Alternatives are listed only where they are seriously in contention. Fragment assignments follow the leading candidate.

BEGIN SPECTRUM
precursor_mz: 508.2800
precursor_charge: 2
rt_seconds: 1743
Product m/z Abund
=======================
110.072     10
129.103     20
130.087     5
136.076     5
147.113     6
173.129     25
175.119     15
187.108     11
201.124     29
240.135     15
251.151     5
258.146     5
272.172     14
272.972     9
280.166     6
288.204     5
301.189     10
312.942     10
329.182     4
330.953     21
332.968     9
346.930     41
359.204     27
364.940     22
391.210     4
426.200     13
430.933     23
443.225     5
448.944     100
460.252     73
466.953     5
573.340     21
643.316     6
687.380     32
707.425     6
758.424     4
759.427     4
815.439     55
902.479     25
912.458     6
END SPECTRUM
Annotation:
* 175.119 = y1 +R
* 272.172 = y2 +P
* 359.204 = y3 +S
* 460.252 = y4 +T
* 573.340 = y5 +L
* 687.380 = y6 +N
* 758.424 = y7 +A
* 815.439 = y8 +G
* 902.479 = y9 +S
* 201.124 = b2 +LS
* 258.146 = b3 +G
* 329.182 = b4 +A
* 443.225 = b5 +N
* 240.135 = b3-H2O
* 426.200 = b5-NH3
* 173.129 = a2
* 301.189 = a4
Peptide: LSGANLTSPR
ID confidence: 99%
Alternative assignments: nothing close
Error: -0.4 ppm; Matched intensity: 52%; Protein match: Serine/arginine repetitive matrix protein 2 (SRRM2, Q9UQ35); Protein positions: 2375-2384; Protein's organism: Homo sapiens; Precursor neutral mass: 1014.545 Da

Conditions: The analysed material came from Homo sapiens. Which fragmentation method? HCD.